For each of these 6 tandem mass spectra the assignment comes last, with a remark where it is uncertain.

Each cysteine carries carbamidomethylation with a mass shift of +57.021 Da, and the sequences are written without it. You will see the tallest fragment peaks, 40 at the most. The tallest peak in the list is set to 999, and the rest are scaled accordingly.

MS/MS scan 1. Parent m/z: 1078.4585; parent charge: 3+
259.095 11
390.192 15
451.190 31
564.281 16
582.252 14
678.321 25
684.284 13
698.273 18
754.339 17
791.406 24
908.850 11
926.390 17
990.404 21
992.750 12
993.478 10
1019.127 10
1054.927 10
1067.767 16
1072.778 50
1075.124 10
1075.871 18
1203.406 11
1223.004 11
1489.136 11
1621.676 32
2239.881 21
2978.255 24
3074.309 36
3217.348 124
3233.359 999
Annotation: 451.190 -> y4; 564.281 -> y5; 678.321 -> y6; 791.406 -> y7; 993.478 -> y9; 582.252 -> b10^2; 754.339 -> b13^2; 990.404 -> b17^2; 1072.778 -> precursor-NH3^3
Leading candidate: CPPGFTQHHTACIDNNECTSDINLCGSK
Conf.: 90%

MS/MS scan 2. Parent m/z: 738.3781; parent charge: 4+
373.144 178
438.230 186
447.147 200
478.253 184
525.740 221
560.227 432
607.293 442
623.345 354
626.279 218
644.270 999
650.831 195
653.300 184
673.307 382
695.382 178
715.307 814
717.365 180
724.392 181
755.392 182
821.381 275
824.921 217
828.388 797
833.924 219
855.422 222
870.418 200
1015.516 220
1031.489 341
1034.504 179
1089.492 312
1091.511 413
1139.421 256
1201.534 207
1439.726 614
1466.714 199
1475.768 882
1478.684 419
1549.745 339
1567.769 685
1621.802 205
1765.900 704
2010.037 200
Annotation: 644.270 -> y5; 715.307 -> y6; 828.388 -> y7; 560.227 -> b5; 673.307 -> b6; 1466.714 -> b15; 1567.769 -> b16; 833.924 -> b17^2; 1765.900 -> b18; 2010.037 -> b20; 855.422 -> b8-H2O; 1549.745 -> b16-H2O; 824.921 -> b17-H2O^2
Leading candidate: NNHGHIVTVASAAGHTVVPFLLAYCSSK
Conf.: 90%

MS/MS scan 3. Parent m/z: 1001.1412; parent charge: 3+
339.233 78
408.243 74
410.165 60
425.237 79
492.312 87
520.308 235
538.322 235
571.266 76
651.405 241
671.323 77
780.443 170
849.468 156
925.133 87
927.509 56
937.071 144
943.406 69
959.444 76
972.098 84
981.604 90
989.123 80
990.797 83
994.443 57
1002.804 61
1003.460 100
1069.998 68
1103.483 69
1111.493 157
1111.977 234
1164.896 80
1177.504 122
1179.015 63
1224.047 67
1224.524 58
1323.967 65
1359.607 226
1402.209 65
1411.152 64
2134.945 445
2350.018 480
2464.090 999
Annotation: 1359.607 -> y11; 2134.945 -> y18; 1111.493 -> y19^2; 2464.090 -> y21; 425.237 -> b4; 538.322 -> b5; 651.405 -> b6; 780.443 -> b7; 1224.047 -> y21-NH3^2; 520.308 -> b5-H2O; 849.468 -> b8-H2O
Leading candidate: (-17.03)-QIISILESMSNDTNLPDQCNSFLHNK
Conf.: 60%

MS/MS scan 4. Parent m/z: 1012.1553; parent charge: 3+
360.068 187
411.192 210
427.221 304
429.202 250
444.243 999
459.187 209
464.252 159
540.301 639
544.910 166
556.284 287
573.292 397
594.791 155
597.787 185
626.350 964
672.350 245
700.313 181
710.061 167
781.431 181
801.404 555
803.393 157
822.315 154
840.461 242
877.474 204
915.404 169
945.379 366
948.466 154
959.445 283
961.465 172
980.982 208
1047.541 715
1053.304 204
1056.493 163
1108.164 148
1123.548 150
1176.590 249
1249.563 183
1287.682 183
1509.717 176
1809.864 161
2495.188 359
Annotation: 444.243 -> y4; 573.292 -> y5; 672.350 -> y6; 801.404 -> y7; 1047.541 -> y9; 1176.590 -> y10; 2495.188 -> y24; 427.221 -> b4; 540.301 -> b5; 429.202 -> int(LGEE)
Leading candidate: SLEPLPSSGTDFGALGEEAEFVEVEPEAK
Conf.: 90%

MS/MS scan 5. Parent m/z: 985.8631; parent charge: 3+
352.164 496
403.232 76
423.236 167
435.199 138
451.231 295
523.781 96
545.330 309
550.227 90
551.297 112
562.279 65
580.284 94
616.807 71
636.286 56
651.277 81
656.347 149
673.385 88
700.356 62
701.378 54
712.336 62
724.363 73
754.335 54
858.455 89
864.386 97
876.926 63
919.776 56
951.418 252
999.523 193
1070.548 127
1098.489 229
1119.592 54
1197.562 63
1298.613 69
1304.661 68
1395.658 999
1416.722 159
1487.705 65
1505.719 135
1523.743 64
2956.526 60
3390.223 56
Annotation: 545.330 -> y5; 673.385 -> y6; 999.523 -> y8; 1070.548 -> y9; 724.363 -> b7; 1416.722 -> b13; 700.356 -> b13-NH3^2
Leading candidate: AITETAHPPQAWILVTGVAYYQPSLTK
Conf.: 60%

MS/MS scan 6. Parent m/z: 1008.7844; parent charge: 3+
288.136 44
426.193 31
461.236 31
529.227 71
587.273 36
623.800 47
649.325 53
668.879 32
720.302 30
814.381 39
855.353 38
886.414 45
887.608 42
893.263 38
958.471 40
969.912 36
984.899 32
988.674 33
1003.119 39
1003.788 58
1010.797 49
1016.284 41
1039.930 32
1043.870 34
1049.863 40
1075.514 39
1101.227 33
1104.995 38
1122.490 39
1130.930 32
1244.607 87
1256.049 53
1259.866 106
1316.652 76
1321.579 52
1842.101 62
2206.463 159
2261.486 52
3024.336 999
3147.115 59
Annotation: 529.227 -> y4; 814.381 -> y6; 1321.579 -> y10; 855.353 -> y13^2; 1244.607 -> b13; 649.325 -> b14-H2O^2; 1003.119 -> precursor-NH3^3; 3024.336 -> precursor
Leading candidate: HAGVYSTGLAMVGAICDFCEAWVCHGR
Conf.: 60%

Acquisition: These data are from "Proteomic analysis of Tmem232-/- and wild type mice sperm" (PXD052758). The sample is from Mus musculus. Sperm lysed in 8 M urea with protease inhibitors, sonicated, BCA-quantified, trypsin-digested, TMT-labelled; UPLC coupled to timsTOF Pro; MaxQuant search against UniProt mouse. The peptides result from digestion with trypsin. Instrument of acquisition: timsTOF Pro. Processing: isotope clusters collapsed and converted to charge 1; other peaks left as measured.